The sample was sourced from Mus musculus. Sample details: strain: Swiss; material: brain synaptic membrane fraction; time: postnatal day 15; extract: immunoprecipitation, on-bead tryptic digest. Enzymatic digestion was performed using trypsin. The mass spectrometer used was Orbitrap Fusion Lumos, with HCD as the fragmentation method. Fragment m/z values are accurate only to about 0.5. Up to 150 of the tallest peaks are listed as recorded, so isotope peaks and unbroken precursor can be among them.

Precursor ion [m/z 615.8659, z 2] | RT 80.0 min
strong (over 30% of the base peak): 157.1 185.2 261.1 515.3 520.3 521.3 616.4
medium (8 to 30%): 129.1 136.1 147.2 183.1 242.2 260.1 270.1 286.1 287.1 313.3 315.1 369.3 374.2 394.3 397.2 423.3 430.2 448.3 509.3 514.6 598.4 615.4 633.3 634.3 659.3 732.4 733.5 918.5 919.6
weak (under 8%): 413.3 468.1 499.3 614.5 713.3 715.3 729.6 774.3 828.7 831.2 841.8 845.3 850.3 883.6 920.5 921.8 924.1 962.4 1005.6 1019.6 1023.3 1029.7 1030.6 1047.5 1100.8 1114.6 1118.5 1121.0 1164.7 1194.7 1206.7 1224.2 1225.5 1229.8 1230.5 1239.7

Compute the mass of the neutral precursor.
Result 1229.717 Da; calc: (m/z − 1.00728) × 2.

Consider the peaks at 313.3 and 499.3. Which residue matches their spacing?
Gap 186.0: tryptophan (W), residue mass 186.1.

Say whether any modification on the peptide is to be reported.
No, there is none to report.

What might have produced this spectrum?
ALQWVIPYIK (prob. 0.99)

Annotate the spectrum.
129.1 = y1-18; 136.1 = Imm-Y; 147.2 = y1; 157.1 = a2; 185.2 = b2; 242.2 = y2-18; 260.1 = y2; 313.3 = b3; 423.3 = y3; 499.3 = b4; 520.3 = y4; 598.4 = b5; 633.3 = y5; 732.4 = y6; 918.5 = y7; 1029.7 = y8-17

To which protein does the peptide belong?
CAAX box 1 homolog A (Human) (Rtl8b, Q9D1F0), residues 76 to 85.

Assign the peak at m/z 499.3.
Assignment for m/z 499.3: b4, i.e. the first 4 residues (ALQW), charge 1+.

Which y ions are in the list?
y1, y2, y3, y4, y5, y6 and y7.